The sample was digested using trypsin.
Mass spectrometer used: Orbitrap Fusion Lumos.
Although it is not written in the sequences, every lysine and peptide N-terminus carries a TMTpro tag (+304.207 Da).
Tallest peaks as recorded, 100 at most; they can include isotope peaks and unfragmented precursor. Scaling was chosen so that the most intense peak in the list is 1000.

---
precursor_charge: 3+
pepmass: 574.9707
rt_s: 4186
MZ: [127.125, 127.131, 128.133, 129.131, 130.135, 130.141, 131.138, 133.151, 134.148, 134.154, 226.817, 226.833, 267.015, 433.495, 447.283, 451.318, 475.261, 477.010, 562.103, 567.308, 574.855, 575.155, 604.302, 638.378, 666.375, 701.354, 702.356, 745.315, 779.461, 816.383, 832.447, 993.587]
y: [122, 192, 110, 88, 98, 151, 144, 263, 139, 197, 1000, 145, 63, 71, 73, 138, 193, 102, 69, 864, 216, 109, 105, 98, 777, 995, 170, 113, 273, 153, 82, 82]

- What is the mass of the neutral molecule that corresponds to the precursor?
  1721.890 Da, from (m/z − 1.00728) × 3.

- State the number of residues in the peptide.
  It has 12 residues.

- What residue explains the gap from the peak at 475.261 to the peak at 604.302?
  The residue mass of glutamate (E) is 129.043, which matches the gap of 129.041.

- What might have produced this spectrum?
  FDVLQDPEVNSR
P(correct): 99%

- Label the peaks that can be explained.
  y4 (475.261), y5 +E (604.302), y6 +P (701.354), y7 +D (816.383), b2 +FD (567.308), b3 +V (666.375), b4 +L (779.461), a3 (638.378), reporter ion (127.125), reporter ion (127.131), reporter ion (128.133), reporter ion (129.131), reporter ion (130.135), reporter ion (130.141), reporter ion (131.138), reporter ion (133.151), reporter ion (134.148), reporter ion (134.154), y6 isotope (702.356)

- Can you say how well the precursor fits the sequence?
  From the calculated m/z, 574.9709, an error of -0.4 ppm follows.

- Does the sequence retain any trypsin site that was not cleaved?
  None present.

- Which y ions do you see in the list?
  y4, y5, y6 and y7.

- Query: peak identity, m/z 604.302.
  Peak at m/z 604.302, assigned y5: the last 5 residues (EVNSR), charge 1+.